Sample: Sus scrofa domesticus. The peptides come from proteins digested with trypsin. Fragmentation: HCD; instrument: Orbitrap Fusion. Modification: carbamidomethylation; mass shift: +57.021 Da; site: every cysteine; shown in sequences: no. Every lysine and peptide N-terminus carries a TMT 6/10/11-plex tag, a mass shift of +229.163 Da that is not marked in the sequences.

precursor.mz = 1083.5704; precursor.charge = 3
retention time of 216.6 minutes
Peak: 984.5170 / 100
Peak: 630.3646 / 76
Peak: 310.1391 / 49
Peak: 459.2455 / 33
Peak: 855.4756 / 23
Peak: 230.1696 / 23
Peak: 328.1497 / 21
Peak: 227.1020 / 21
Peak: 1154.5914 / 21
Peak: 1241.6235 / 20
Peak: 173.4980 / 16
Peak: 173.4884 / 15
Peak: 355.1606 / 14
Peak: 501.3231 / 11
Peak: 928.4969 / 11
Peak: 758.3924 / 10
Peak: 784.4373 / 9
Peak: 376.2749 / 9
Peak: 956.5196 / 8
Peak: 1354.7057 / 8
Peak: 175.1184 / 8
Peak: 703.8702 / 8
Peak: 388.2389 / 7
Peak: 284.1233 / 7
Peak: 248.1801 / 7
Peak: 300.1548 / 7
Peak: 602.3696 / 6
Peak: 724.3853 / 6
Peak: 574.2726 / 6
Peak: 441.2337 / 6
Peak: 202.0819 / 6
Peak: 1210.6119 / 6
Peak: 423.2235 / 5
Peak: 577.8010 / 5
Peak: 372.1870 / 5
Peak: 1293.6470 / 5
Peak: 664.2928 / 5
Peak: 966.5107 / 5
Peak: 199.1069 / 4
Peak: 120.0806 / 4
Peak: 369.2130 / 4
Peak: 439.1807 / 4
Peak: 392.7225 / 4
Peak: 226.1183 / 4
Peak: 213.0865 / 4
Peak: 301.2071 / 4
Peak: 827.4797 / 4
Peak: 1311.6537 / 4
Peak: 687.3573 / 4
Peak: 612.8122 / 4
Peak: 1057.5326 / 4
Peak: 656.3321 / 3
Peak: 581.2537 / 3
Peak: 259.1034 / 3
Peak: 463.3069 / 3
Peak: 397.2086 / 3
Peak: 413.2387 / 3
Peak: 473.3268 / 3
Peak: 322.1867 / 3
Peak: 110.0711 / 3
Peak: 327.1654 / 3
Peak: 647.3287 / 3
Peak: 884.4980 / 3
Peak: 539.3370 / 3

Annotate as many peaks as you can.
110.0711 [H immonium]; 120.0806 [F immonium]; 175.1184 [y1]; 199.1069 [int EP-28]; 202.0819 [int NS]; 226.1183 [int PGA]; 227.1020 [int EP]; 230.1696 [intact tag]; 259.1034 [int NSG]; 284.1233 [int EPG]; 300.1548 [int EGL]; 301.2071 [b1]; 310.1391 [int PET-18]; 322.1867 [y2]; 328.1497 [int PET]; 355.1606 [int EPGA]; 372.1870 [int NSGL]; 388.2389 [b2]; 397.2086 [int LEPG]; 413.2387 [int LAID]; 441.2337 [y3-18]; 459.2455 [y3]; 473.3268 [a3]; 501.3231 [b3]; 574.2726 [y4]; 577.8010 [y10^2]; 581.2537 [int PGAEPE]; 602.3696 [a4]; 630.3646 [b4]; 687.3573 [y5]; 758.3924 [y6]; 784.4373 [b6]; 827.4797 [a7]; 855.4756 [b7]; 928.4969 [y8]; 956.5196 [a8]; 966.5107 [b8-18]; 984.5170 [b8]; 1057.5326 [y9]; 1154.5914 [y10]; 1210.6119 [b10]; 1241.6235 [y11]; 1293.6470 [b11-18]; 1311.6537 [b11]; 1354.7057 [y12]

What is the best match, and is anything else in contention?
1. ASLEPGAEPETIVNSGLISPEGLAIDHFR [99%]

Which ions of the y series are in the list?
y1, y2, y3, y4, y5, y6, y8, y9, y10, y11 and y12.

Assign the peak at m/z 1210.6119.
m/z: 1210.6119 | Ion: b10 | Description: the first 10 residues (ASLEPGAEPE), charge 1+

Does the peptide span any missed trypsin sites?
There are none.

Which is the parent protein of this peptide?
Nidogen-2 (NID2, A0A8D1KR58), residues 1185 to 1213; it is shared, with other genes numbering 3.